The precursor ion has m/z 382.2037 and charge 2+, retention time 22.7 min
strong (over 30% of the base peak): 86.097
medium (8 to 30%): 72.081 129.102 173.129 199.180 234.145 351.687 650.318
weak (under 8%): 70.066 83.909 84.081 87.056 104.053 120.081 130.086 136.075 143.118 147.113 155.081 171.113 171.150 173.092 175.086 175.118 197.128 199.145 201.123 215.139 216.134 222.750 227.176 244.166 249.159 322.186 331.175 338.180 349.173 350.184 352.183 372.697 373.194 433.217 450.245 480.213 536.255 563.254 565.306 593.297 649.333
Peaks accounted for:
147.113  y1 +K
234.145  y2 +S
349.173  y3 +D
480.213  y4 +M
593.297  y5 +I
650.318  y6 +G
171.113  b2 +LG
129.102  y1-H2O
130.086  y1-NH3
216.134  y2-H2O
143.118  a2
84.081  Imm-K-NH3
86.097  Imm-L/I
104.053  Imm-M
Proposed peptide: LGIMDSK (confidence 0.99)
Chemical formula: C32H58N8O11S
Theoretical neutral mass: 762.3946 Da
Error: -2.3 ppm
Matched intensity: 59%
Bonds covered: 6 of 6
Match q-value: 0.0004
Taxon: Psylliodes chrysocephalus
Measured neutral mass: 762.393 Da
Residues whose order the peaks leave open: none

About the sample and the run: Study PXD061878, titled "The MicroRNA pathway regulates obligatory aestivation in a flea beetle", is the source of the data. The sample analysed here came from Psylliodes chrysocephalus. Conditions of this sample: material: whole body, adult females (pool of 4). Proteins were subjected to digestion with trypsin. Mass spectrometer Q Exactive, fragmentation HCD.